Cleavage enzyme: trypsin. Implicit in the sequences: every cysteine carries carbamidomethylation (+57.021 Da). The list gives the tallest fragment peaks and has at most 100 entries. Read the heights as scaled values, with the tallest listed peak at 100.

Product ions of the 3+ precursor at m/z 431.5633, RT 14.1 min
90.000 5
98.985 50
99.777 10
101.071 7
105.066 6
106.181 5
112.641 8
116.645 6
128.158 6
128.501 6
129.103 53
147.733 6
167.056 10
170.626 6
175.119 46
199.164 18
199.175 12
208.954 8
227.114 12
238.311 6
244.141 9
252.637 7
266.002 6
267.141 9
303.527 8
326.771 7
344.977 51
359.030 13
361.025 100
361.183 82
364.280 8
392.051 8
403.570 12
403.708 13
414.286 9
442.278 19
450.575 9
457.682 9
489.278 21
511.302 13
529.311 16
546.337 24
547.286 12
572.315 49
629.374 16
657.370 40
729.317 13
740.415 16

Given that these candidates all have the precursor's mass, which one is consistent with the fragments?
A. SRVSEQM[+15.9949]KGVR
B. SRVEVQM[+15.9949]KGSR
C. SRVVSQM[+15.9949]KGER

C (SRVVSQM[+15.9949]KGER). b and y ions matched to peaks: 2 for A, 2 for B and 7 for C.

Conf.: confident, 99%
Marked peaks:
y3: 361.183
y5-64: 572.315
y1: 175.119
b6: 657.370
y4: 489.278
b4: 442.278
a6: 629.374
b5: 529.311
b5-18: 511.302
b2-17: 227.114
a4: 414.286
b2: 244.141
imm Q: 101.071